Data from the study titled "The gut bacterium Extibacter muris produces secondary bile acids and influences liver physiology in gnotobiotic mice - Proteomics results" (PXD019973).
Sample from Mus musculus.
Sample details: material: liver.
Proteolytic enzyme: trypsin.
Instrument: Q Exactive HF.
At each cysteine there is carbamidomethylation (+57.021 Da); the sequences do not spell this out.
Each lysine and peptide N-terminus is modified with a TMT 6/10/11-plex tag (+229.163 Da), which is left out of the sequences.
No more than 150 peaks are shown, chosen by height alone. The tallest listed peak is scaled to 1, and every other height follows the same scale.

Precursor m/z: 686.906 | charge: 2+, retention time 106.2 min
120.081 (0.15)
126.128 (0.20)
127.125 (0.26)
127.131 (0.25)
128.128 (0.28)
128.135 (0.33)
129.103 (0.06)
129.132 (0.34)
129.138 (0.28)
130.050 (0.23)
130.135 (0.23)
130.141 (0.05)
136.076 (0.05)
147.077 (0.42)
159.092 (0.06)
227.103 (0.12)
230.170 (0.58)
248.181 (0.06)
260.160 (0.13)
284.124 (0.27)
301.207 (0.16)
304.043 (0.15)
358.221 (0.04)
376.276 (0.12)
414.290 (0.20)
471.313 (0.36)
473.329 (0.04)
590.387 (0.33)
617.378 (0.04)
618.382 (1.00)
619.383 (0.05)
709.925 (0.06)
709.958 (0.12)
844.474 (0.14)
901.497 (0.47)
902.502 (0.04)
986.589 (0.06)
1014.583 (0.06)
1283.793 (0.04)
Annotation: 147.077: y1; 260.160: y2; 301.207: b1; 414.290: b2; 471.313: b3; 618.382: b4; 844.474: b6; 901.497: b7; 1014.583: b8; 590.387: a4; 986.589: a8; 227.103: internal-PE; 284.124: internal-PEG; 120.081: Imm-F; 230.170: tag ion; 126.128: reporter; 127.125: reporter; 127.131: reporter; 128.128: reporter; 128.135: reporter; 129.132: reporter; 129.138: reporter; 130.135: reporter; 130.141: reporter; 619.383: b4 M+1; 902.502: b7 M+1
ID: ALGFPEGLVIQ
Est. probability: 0.50
Alternatives: ALGFPEGLVLQ - 0.50
I/L variants: identical fragment masses.